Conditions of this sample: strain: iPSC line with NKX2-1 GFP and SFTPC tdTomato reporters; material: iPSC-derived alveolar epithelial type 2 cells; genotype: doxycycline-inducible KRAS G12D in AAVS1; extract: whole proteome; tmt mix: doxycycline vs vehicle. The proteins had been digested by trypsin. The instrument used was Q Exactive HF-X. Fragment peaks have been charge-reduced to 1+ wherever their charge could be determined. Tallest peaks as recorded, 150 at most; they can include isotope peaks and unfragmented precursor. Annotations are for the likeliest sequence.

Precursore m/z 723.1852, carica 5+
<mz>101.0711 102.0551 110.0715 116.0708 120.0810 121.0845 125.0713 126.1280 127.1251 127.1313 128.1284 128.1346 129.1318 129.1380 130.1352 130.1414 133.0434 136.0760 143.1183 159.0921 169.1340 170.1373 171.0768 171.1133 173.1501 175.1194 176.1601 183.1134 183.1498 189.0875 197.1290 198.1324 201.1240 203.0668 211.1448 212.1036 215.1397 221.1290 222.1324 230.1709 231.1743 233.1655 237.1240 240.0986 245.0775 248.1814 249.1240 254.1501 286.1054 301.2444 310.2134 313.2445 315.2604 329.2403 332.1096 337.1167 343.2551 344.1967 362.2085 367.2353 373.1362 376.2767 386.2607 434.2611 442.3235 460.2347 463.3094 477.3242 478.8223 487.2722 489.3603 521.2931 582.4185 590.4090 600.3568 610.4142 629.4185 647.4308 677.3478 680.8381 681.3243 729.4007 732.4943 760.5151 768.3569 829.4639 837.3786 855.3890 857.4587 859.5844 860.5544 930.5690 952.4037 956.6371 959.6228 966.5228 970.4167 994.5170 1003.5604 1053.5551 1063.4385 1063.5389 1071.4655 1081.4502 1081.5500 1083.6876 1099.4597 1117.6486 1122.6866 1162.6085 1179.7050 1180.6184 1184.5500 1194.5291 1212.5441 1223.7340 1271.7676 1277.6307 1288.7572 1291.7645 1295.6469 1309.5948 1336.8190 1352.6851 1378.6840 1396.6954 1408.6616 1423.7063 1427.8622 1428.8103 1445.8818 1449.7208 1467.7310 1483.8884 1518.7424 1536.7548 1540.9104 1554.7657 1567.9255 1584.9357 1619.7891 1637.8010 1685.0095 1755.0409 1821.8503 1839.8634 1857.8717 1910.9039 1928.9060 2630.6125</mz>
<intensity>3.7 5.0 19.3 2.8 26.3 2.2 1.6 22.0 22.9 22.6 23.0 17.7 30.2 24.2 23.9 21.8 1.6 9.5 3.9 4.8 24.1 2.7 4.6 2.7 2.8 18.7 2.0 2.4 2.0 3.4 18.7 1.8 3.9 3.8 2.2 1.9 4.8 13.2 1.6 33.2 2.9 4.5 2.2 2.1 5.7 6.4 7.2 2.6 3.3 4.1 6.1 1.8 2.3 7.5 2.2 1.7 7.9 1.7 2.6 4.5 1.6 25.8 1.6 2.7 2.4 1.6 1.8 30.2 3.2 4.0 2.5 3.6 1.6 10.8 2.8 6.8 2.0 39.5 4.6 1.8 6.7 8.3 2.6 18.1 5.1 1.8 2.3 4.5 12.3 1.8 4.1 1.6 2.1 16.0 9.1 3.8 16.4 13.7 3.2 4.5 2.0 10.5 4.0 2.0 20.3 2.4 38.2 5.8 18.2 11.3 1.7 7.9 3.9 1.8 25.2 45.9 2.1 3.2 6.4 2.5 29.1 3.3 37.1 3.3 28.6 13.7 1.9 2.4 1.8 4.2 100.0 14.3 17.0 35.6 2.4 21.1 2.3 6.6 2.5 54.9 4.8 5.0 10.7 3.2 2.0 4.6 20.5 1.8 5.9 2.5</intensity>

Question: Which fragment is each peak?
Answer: 175.1194: y1 +R, 732.4943: y4 +SLK[TMT6plex], 860.5544: y5 +Q, 959.6228: y6 +V, 1122.6866: y7 +Y, 1223.7340: y8 +T, 1336.8190: y9 +I, 1483.8884: y10 +F, 1584.9357: y11 +T, 1755.0409: y13 +AV, 487.2722: b2 +[TMT6plex]-QE, 600.3568: b3 +L, 729.4007: b4 +E, 857.4587: b5 +Q, 994.5170: b6 +H, 1081.5500: b7 +S, 1180.6184: b8 +V, 1295.6469: b9 +D, 1396.6954: b10 +T, 1467.7310: b11 +A, 1554.7657: b12 +S, 1857.8717: b15 +TSD, 1928.9060: b16 +A, 1063.5389: b7-18, 1162.6085: b8-18, 1277.6307: b9-18, 1378.6840: b10-18, 1449.7208: b11-18, 1536.7548: b12-18, 1637.8010: b13-18, 1839.8634: b15-18, 1910.9039: b16-18, 829.4639: a5, 966.5228: a6, 1053.5551: a7, 143.1183: int AV-28, 171.0768: int ST-18, 171.1133: int AV, 183.1134: int VT-18, 189.0875: int ST, 197.1290: int IT-18, 201.1240: int VT, 203.0668: int SD, 215.1397: int IT, 221.1290: int TF-28, 249.1240: int TF, 344.1967: int TFI-18, 362.2085: int TFI, 101.0711: immonium Q, 102.0551: immonium E, 110.0715: immonium H, 120.0810: immonium F, 136.0760: immonium Y, 230.1709: cleaved tag, 126.1280: tag reporter, 127.1251: tag reporter, 127.1313: tag reporter, 128.1284: tag reporter, 128.1346: tag reporter, 129.1318: tag reporter, 129.1380: tag reporter, 130.1352: tag reporter, 130.1414: tag reporter, 121.0845: immonium F iso1, 198.1324: int IT-18 iso1, 222.1324: int TF-28 iso1, 231.1743: cleaved tag iso1

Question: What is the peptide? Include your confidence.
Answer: [TMT6plex]-QELEQHSVDTASTSDAVTFITYVQSLK[TMT6plex]R
Match confidence: 99%
Close rivals: none in contention

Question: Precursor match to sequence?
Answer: Computed m/z 723.1850, giving +0.3 ppm error.

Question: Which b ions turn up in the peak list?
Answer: b2, b3, b4, b5, b6, b7, b8, b9, b10, b11, b12, b15 and b16.

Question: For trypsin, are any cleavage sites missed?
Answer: Cleavage did not occur after K27; the total is 1.

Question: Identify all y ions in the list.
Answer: y1, y4, y5, y6, y7, y8, y9, y10, y11 and y13.